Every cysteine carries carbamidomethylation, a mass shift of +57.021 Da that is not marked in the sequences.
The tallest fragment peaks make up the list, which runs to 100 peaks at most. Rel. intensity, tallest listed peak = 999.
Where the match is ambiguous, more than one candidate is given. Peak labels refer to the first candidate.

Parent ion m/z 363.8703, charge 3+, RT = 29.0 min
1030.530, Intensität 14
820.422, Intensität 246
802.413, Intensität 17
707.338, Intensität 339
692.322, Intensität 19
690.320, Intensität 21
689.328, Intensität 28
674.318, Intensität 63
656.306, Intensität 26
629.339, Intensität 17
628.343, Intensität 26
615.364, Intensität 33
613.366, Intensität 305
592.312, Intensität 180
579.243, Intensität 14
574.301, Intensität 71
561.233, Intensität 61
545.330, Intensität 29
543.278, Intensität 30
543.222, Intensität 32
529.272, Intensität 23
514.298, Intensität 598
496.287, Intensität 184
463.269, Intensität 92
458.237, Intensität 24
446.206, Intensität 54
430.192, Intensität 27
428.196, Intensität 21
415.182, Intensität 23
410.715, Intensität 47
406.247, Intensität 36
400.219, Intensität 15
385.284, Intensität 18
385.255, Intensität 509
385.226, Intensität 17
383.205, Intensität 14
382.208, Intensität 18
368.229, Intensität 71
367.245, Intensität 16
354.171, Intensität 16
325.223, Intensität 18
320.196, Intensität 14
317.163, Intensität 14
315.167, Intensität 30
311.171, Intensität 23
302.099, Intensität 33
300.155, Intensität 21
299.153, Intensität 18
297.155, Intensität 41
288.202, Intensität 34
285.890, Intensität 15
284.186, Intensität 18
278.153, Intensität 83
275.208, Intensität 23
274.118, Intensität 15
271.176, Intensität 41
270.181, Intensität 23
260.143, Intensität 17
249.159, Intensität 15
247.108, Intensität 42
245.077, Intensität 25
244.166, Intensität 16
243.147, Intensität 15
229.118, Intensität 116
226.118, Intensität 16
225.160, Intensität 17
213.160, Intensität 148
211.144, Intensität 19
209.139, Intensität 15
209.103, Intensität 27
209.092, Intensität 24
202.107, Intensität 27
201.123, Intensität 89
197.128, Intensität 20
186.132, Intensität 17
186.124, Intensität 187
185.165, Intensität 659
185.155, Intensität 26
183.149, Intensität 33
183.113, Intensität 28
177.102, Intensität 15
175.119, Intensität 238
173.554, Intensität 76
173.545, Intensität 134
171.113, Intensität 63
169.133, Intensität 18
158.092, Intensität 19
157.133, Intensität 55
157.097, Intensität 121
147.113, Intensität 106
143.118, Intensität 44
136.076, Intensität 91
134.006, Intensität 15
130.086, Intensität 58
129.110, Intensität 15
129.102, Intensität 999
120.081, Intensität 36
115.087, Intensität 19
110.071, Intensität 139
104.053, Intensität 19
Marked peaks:
147.113: y1
278.153: y2
406.247: y3
463.269: y4
592.312: y5
707.338: y6
354.171: y6²⁺
820.422: y7
410.715: y7²⁺
171.113: b2
270.181: b3
129.102: y1-H2O
130.086: y1-NH3
260.143: y2-H2O
574.301: y5-H2O
689.328: y6-H2O
802.413: y7-H2O
143.118: a2
104.053: Imm-M
Proposed peptides: {"IGVLDEGKMK": "99%"}
Formula: C47H84N12O15S
Theoretical neutral mass: 1088.5900 Da
Precursor error: -0.8 ppm
Explained intensity: 32%
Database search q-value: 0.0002
Neutral mass: 1088.589 Da
Order not shown by the fragments: I1-G2

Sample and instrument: This sample is of Mus musculus origin. Experimental condition: material: macrophage protein extract; treatment: LPS stimulation overnight; dose: 500 ng/ml LPS; extract: immunoprecipitation with biotinylated monoclonal antibody. The enzyme used for digestion was trypsin. Spectra from Orbitrap Fusion Lumos, fragmentation method HCD.